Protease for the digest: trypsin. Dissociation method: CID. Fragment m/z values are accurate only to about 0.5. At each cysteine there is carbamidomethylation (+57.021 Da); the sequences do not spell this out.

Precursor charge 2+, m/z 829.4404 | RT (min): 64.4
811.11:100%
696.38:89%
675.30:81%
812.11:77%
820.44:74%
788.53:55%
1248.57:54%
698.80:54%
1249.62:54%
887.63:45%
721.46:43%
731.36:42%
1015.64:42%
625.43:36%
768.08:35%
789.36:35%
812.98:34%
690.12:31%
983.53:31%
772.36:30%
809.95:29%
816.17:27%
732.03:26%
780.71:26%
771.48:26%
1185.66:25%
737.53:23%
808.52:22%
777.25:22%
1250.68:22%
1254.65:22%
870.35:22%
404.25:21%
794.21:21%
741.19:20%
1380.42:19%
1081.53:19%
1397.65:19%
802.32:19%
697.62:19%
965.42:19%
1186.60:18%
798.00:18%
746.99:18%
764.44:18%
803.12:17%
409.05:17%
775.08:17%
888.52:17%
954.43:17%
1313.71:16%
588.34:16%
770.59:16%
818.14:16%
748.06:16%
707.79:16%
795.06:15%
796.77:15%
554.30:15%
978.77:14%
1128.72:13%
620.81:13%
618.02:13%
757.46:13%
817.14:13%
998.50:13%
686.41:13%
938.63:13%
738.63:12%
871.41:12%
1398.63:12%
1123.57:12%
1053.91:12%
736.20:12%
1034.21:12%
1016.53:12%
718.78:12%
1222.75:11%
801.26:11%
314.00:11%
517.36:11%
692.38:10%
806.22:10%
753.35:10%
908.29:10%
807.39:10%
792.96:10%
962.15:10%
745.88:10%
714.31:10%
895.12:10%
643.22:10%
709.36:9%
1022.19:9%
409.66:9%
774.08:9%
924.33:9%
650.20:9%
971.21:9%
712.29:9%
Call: SEQQGLQVLSALDAAK
Match confidence: 0.99
Lower-ranked matches: none
Mods: none; Error: -1.2 ppm; Intensity explained: 31%; Bond coverage: 11 of 15; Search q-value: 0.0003; Neutral mass: 1656.866 Da
Fragment matches: y4+ 404.25, y5+ 517.36, y6+ 588.34, b6-H2O+ 625.43, b6+ 643.22, y7+ 675.30, y14++ 721.46, b7-H2O+ 753.35, b7+ 771.48, y8+ 788.53, y8+ iso1 789.36, precursor-H2O++ 820.44, b8+ 870.35, b8+ iso1 871.41, y9+ 887.63, y9+ iso1 888.52, b9+ 983.53, y10+ 1015.64, y10+ iso1 1016.53, b11-H2O+ 1123.57, y11+ 1128.72, y12+ 1185.66, y12+ iso1 1186.60, b12+ 1254.65, y13+ 1313.71